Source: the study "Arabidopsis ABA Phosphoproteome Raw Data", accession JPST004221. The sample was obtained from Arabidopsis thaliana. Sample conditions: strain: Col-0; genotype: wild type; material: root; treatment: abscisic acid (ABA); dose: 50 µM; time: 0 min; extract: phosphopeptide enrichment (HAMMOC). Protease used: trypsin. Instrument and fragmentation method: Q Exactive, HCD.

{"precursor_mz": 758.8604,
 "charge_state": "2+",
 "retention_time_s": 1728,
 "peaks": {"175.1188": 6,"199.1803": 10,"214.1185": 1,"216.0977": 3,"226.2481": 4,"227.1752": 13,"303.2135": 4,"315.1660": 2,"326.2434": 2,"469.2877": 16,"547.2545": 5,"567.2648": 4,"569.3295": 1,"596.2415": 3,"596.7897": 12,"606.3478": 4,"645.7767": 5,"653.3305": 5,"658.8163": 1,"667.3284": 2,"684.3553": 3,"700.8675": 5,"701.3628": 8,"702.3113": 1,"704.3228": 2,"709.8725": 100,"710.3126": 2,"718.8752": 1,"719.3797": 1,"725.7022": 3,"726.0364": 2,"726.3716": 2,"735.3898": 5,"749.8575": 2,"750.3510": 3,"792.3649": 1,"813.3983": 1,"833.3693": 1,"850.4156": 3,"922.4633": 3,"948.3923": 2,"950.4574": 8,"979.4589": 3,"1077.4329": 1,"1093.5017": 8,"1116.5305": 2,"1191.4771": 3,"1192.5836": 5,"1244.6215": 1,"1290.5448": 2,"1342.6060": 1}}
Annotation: 175.1188: y1 | 303.2135: y2 | 567.2648: y4 | 704.3228: y5 | 833.3693: y6 | 948.3923: y7 | 1077.4329: y8 | 1191.4771: y9 | 596.2415: y9++ | 1290.5448: y10 | 645.7767: y10++ | 227.1752: b2 | 326.2434: b3 | 569.3295: b5 | 684.3553: b6 | 813.3983: b7 | 950.4574: b8 | 1342.6060: b11 | 469.2877: y4-H3PO4 | 606.3478: y5-H3PO4 | 735.3898: y6-H3PO4 | 850.4156: y7-H3PO4 | 979.4589: y8-H3PO4 | 1093.5017: y9-H3PO4 | 547.2545: y9-H3PO4++ | 596.7897: y10-H3PO4++ | 653.3305: y11-H3PO4++ | 667.3284: b6-NH3 | 1116.5305: b10-H3PO4 | 1244.6215: b11-H3PO4 | 199.1803: a2 | 922.4633: a8 | 709.8725: precursor-H3PO4++ | 749.8575: precursor-H2O++ | 750.3510: precursor-NH3++ | 214.1185: internal VN
Proposed sequence: LLVNEDEHPS(ph)KR (confidence 0.99)
PTMs: phosphorylation on S10 | Calculated monoisotopic mass: 1515.7083 Da | Mass error: -1.3 ppm | Intensity explained: 85% | Neutral mass: 1515.706 Da | Residues whose order the peaks leave open: P9-S10